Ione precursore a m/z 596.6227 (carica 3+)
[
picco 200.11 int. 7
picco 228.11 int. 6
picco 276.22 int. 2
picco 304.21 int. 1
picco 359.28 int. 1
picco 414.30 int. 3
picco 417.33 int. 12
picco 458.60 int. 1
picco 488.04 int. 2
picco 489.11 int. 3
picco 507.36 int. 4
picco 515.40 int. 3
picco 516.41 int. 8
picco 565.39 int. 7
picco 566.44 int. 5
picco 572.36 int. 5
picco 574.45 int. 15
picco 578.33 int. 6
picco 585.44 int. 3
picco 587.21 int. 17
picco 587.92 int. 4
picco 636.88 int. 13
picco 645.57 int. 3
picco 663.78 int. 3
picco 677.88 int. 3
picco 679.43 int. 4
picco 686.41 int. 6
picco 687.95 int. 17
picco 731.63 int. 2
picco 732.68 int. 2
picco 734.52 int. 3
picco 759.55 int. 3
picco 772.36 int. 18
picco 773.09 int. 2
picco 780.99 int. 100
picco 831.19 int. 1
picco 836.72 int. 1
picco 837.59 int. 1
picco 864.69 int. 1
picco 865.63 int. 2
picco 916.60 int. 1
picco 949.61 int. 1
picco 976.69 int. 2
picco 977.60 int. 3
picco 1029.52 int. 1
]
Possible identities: {"[+57.0215]-GLWNEDKENEVIER": 0.70}
Annotated peaks:
mz,ion
228.11,b2
414.30,b3
417.33,y3
515.40,b8²⁺
516.41,y4
572.36,b9²⁺
636.88,b10²⁺
645.57,y5
686.41,b11²⁺
687.95,y11²⁺
759.55,y6
772.36,b6
780.99,y12²⁺
1029.52,b8

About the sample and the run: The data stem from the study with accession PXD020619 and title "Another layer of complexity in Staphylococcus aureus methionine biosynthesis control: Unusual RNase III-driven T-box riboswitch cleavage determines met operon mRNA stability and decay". Sampled organism(s): Staphylococcus aureus subsp. aureus str. Newman. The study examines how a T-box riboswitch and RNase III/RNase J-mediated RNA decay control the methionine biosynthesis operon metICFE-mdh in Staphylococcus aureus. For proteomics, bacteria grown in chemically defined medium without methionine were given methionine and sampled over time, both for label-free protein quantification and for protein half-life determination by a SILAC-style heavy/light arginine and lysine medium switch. Sample conditions: strain: Newman; material: cells; medium: chemically defined medium without methionine; treatment: methionine addition after methionine deprivation; dose: 10 mM methionine. Proteins were cut into peptides with trypsin. The fragment scans are low resolution (about ±0.5 m/z).